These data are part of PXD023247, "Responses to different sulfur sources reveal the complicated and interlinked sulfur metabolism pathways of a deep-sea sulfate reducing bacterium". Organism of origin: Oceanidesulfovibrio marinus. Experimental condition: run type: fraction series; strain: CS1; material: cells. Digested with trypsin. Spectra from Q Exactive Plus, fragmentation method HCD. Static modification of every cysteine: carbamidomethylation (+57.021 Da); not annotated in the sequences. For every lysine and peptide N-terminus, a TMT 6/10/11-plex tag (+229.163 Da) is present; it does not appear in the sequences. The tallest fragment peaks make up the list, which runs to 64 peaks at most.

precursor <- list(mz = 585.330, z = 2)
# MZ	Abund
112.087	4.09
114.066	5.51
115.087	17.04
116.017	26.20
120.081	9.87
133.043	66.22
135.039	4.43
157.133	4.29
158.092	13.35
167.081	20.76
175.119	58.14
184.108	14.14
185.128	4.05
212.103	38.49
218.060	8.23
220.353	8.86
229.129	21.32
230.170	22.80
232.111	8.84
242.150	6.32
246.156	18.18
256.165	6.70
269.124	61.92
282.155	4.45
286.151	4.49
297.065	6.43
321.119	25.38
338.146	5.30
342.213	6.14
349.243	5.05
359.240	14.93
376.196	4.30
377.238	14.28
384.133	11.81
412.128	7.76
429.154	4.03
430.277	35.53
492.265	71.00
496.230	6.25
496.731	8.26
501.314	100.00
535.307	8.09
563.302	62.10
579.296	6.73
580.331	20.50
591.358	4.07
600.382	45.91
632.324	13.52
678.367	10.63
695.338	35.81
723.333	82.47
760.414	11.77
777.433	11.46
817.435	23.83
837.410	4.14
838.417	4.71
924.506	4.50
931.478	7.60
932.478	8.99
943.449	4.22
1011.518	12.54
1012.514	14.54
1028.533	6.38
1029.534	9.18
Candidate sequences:
  GYEVVFAR - 0.90
Mods: only the fixed ones; Calculated monoisotopic mass: 1168.6443 Da; Matched intensity: 16%; Protein: Cysteine--tRNA ligase (cysS, A0ABX6NER0); Protein's organism: Oceanidesulfovibrio marinus; Neutral mass: 1168.645 Da
Peak identities:
112.087  imm(R-17)
120.081  imm(F)
158.092  y1-17
175.119  y1
229.129  y2-17
230.170  tag ion
246.156  y2
376.196  y3-17
579.296  b3
591.358  y5
678.367  b4
777.433  b5
924.506  b6
Apparently also in the isolation window: FDACPNGCVAAIAR, 3+, precursor 584.29. Ions: y3 359.240, y4 430.277, b2 492.265, y5 501.314, b3 563.302, y6 600.382, b4 723.333, y7 760.414, y8 817.435, y9 931.478, y10 1028.533